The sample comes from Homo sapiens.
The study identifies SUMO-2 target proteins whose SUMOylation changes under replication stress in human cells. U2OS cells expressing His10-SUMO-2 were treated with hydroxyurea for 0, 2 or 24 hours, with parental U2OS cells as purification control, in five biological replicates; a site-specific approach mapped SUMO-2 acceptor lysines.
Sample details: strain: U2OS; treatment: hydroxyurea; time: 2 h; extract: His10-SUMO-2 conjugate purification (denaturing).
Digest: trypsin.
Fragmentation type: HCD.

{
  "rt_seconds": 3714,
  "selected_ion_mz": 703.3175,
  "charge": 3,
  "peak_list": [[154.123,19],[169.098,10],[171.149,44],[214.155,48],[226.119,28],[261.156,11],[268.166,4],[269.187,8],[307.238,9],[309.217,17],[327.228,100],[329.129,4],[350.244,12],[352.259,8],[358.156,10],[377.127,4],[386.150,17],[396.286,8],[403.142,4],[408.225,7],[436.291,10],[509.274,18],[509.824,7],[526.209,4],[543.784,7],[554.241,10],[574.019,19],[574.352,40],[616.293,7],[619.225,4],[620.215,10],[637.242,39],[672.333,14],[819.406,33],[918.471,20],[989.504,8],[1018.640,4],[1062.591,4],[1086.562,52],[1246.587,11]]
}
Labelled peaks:
  261.156 y2
  408.225 y3
  509.274 y4
  672.333 y5
  819.406 y6
  918.471 y7
  989.504 y8
  1086.562 y9
  543.784 y9(2+)
  1246.587 y10
  637.242 b5
  377.127 b3-H2O
  619.225 b5-H2O
  620.215 b5-NH3
  268.166 int PAV
  329.129 int C[Carbamidomethyl]PA
  386.150 int PQC[Carbamidomethyl]
  403.142 int C[Carbamidomethyl]NQ
  554.241 int PQC[Carbamidomethyl]PA
Candidates:
- FSC[Carbamidomethyl]NQPQC[Carbamidomethyl]PAVFYTFNK (99%)
Mods: carbamidomethylation on C3 and carbamidomethylation on C8 | Formula: C95H134N24O27S2 | Monoisotopic mass: 2106.9292 Da | Cleavages seen: 10 of 16 | Protein match: Zinc finger protein Rlf (RLF, Q13129) | Species: Homo sapiens | Observed mass: 2106.931 Da